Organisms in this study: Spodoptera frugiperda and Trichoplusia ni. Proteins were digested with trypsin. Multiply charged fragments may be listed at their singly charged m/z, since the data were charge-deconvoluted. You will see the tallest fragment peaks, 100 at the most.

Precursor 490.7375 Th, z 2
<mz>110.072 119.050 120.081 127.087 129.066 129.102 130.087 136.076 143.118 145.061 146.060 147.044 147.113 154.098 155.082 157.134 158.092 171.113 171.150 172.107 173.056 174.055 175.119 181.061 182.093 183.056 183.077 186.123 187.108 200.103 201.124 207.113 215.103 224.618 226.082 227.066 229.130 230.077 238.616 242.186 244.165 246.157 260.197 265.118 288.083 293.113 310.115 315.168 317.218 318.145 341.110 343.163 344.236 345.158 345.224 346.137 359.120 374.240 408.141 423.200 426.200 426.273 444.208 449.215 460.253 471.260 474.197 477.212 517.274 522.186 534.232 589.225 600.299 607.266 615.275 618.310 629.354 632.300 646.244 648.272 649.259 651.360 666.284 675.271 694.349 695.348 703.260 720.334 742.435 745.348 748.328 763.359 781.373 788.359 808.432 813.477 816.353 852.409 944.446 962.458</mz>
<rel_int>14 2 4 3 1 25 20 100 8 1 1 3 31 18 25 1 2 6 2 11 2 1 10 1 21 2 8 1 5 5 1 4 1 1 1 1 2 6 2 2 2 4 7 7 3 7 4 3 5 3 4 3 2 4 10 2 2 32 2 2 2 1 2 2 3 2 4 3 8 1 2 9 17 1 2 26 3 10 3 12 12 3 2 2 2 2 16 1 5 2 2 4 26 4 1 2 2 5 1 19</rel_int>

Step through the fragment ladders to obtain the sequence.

With a charge of 2+, the precursor at m/z 490.7375 amounts to 979.460 Da as a neutral molecule.

y ladder, starting at 19.018 for water plus a proton, read from the C-terminus:
y1 147.113: +128.095 = K
y2 260.197: +113.084 = L/I
y3 317.218: +57.021 = G
y4 374.240: +57.022 = G
y6 618.310: +244.070 = a gap, perhaps D + E, or M(+15.99) + P
y7 781.373: +163.063 = Y
y8 852.409: +71.036 = A
Delta (MH+ - last y): 128.06 = Q

Reading, N- to C-terminus: QAY[244.070 Da]GGLK (unresolved stretches are given as masses). Each L may be isoleucine.

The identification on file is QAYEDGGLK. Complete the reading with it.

Gap 244.070 -> ED (244.070)
Whole peptide: calculated 979.461 Da, measured 979.460.

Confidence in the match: firm
Fragment assignments: 129.102 -> y1-H2O, 130.087 -> y1-NH3, 136.076 -> Y immonium, 143.118 -> internal GL-CO, 145.061 -> internal DG-CO, 147.113 -> y1, 171.113 -> internal GL, 172.107 -> a2, 173.056 -> internal DG, 182.093 -> b2-H2O, 183.077 -> b2-NH3, 200.103 -> b2, 230.077 -> internal DGG, 242.186 -> y2-H2O, 260.197 -> y2, 265.118 -> internal YE-CO, 293.113 -> internal YE, 317.218 -> y3, 343.163 -> internal DGGL, 345.158 -> b3-H2O, 346.137 -> b3-NH3, 359.120 -> internal EDGG, 374.240 -> y4, 408.141 -> internal YED, 471.260 -> y5-H2O, 474.197 -> b4-H2O, 589.225 -> b5-H2O, 600.299 -> y6-H2O, 618.310 -> y6, 646.244 -> b6-H2O, 763.359 -> y7-H2O, 781.373 -> y7, 816.353 -> b8-H2O, 852.409 -> y8